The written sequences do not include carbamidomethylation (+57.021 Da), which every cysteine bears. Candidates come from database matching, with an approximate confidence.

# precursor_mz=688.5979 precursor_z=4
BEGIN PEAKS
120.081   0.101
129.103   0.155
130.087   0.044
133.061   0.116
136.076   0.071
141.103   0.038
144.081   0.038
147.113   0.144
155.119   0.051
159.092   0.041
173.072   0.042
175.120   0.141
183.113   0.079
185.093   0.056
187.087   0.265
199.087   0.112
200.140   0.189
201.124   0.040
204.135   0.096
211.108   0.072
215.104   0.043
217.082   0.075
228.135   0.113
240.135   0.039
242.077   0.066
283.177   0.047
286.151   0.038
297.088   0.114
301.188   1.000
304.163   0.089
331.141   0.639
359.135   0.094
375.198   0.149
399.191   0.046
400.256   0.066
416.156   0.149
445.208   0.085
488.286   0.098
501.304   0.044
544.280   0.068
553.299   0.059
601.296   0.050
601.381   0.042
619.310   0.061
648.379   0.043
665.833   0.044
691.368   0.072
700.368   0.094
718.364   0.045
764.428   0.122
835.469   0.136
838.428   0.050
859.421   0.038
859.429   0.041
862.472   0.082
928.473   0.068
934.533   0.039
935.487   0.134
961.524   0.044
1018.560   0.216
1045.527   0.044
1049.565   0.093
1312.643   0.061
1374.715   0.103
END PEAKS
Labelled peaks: [(200.14, "a2+"), (129.10, "y1-H2O+"), (147.11, "y1+"), (935.49, "y9+"), (228.14, "b2+"), (120.08, "immonium F"), (691.37, "y7+"), (211.11, "b2-NH3+"), (838.43, "y8+"), (130.09, "y1-NH3+"), (201.12, "y2-NH3+")]
Top hit: NLDPSVDDEKLKEVFSPFGEVTSAK
ID confidence: tentative, 60%
Measured neutral mass: 2750.362 Da

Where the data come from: This one is from Trypanosoma brucei. Sample conditions: material: cells; time: bloodstream form. Proteins were digested with trypsin. Data acquired on Q Exactive. Fragment peaks have been charge-reduced to 1+ wherever their charge could be determined.